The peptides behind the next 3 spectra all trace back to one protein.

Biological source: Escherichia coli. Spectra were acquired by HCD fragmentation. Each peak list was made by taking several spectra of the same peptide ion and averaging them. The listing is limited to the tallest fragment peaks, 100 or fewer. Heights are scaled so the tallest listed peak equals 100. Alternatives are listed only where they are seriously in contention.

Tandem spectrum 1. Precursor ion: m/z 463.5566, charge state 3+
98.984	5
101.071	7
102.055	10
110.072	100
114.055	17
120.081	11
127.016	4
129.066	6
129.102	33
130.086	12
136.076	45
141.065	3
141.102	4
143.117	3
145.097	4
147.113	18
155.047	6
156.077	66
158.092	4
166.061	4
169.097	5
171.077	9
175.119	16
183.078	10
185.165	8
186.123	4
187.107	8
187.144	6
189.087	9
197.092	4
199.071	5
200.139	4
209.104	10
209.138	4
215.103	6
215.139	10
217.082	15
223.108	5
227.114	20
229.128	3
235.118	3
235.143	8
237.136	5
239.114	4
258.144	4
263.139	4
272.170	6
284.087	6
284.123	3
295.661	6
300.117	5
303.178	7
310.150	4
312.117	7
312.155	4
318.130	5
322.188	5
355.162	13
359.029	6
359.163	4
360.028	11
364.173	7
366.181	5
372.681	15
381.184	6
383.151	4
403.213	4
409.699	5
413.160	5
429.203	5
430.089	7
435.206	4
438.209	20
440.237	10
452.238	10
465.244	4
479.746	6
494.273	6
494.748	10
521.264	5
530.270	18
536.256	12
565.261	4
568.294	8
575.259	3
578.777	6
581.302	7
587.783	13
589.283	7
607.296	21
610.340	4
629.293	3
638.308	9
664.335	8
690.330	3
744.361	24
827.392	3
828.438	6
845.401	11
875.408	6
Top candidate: (ac)-ATDTLTHATAHAH 0.99
Peak annotations: 156.077 (y1 +H), 227.114 (y2 +A), 364.173 (y3 +H), 435.206 (y4 +A), 536.256 (y5 +T), 607.296 (y6 +A), 744.361 (y7 +H), 372.681 (y7^2+), 845.401 (y8 +T), 479.746 (y9^2+ +L), 530.270 (y10^2+ +T), 587.783 (y11^2+ +D), 638.308 (y12^2+ +T), 114.055 (b1 +(ac)-A), 215.103 (b2 +T), 209.104 (y2-H2O), 589.283 (y6-H2O), 827.392 (y8-H2O), 521.264 (y10-H2O^2+), 578.777 (y11-H2O^2+), 197.092 (b2-H2O), 312.117 (b3-H2O), 187.107 (a2), 187.144 (int TL-CO), 189.087 (int TD-CO), 199.071 (int TD-H2O), 215.139 (int TL), 217.082 (int TD), 239.114 (int TH), 300.117 (int TDT-H2O), 310.150 (int THA), 318.130 (int TDT), 381.184 (int HATA), 110.072 (Imm-H)

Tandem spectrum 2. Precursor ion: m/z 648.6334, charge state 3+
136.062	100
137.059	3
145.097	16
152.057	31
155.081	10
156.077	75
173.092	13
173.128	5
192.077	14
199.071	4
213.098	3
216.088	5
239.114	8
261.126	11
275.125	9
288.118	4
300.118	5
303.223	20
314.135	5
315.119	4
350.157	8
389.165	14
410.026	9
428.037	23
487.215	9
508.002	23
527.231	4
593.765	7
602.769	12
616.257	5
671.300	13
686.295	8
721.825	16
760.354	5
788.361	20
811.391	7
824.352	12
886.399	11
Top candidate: ATDTLTHATAHAHEHGHH 0.99
Peak annotations: 156.077 (y1 +H), 350.157 (y3 +GH), 487.215 (y4 +H), 616.257 (y5 +E), 824.352 (y7 +AH), 602.769 (y11^2+), 671.300 (y12^2+ +H), 721.825 (y13^2+ +T), 886.399 (y16^2+ +DTL), 173.092 (b2 +AT), 288.118 (b3 +D), 389.165 (b4 +T), 811.391 (b8), 275.125 (y2-H2O), 593.765 (y11-H2O^2+), 155.081 (b2-H2O), 145.097 (a2), 239.114 (int TH)

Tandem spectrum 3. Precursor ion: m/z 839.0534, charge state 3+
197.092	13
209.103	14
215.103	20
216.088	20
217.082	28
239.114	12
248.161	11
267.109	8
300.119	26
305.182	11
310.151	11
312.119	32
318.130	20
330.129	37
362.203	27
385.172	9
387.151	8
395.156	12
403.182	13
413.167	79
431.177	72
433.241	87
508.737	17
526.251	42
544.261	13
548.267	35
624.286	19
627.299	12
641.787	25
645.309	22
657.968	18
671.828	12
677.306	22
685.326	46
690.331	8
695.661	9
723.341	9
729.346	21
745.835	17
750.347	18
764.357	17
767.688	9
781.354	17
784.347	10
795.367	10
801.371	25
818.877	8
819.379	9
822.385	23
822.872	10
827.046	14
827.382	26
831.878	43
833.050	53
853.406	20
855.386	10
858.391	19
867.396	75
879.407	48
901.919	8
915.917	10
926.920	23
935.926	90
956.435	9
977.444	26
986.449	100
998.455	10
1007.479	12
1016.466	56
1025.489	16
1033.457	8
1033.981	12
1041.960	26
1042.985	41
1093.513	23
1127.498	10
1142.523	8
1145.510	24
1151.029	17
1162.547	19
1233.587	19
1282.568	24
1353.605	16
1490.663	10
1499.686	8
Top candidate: (ac)-ATDTLTHATAHAHEHGHHDAGGTK 0.99
Peak annotations: 248.161 (y2 +TK), 305.182 (y3 +G), 362.203 (y4 +G), 433.241 (y5 +A), 548.267 (y6 +D), 685.326 (y7 +H), 822.385 (y8 +H), 879.407 (y9 +G), 1016.466 (y10 +H), 508.737 (y10^2+), 1145.510 (y11 +E), 1282.568 (y12 +H), 641.787 (y12^2+), 1353.605 (y13 +A), 677.306 (y13^2+), 1490.663 (y14 +H), 745.835 (y14^2+), 781.354 (y15^2+ +A), 831.878 (y16^2+ +T), 867.396 (y17^2+ +A), 935.926 (y18^2+ +H), 986.449 (y19^2+ +T), 1042.985 (y20^2+ +L), 1093.513 (y21^2+ +T), 729.346 (y21^3+), 1151.029 (y22^2+ +D), 767.688 (y22^3+), 801.371 (y23^3+ +T), 215.103 (b2 +(ac)-AT), 330.129 (b3 +D), 431.177 (b4 +T), 544.261 (b5 +L), 645.309 (b6 +T), 853.406 (b8 +HA), 1025.489 (b10 +TA), 1162.547 (b11 +H), 1233.587 (b12 +A), 1499.686 (b14 +HE), 750.347 (b14^2+), 818.877 (b15^2+ +H), 915.917 (b17^2+ +GH), 1041.960 (b19^2+ +HD), 403.182 (y8-NH3^2+), 998.455 (y10-H2O), 1127.498 (y11-H2O), 822.872 (y16-H2O^2+), 858.391 (y17-H2O^2+), 926.920 (y18-H2O^2+), 977.444 (y19-H2O^2+), 1033.981 (y20-H2O^2+), 1142.523 (y22-NH3^2+), 197.092 (b2-H2O), 312.119 (b3-H2O), 413.167 (b4-H2O), 526.251 (b5-H2O), 627.299 (b6-H2O), 764.357 (b7-H2O), 1007.479 (b10-H2O), 833.050 (prec-H2O^3+), 209.103 (int HA), 217.082 (int TD), 239.114 (int TH), 267.109 (int HE), 300.119 (int TDT-H2O), 310.151 (int THA), 318.130 (int TDT), 819.379 (b15^2+ isotope)

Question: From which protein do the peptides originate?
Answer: Cytochrome bo(3) ubiquinol oxidase subunit 3 (cyoC, P0ABJ3).

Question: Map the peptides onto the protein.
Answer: ATDTLTHATAHAH (2-14), ATDTLTHATAHAHEHGHH (2-19), ATDTLTHATAHAHEHGHHDAGGTK (2-25).

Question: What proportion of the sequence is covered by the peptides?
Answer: Covered: 24 of 204 residues = 12%.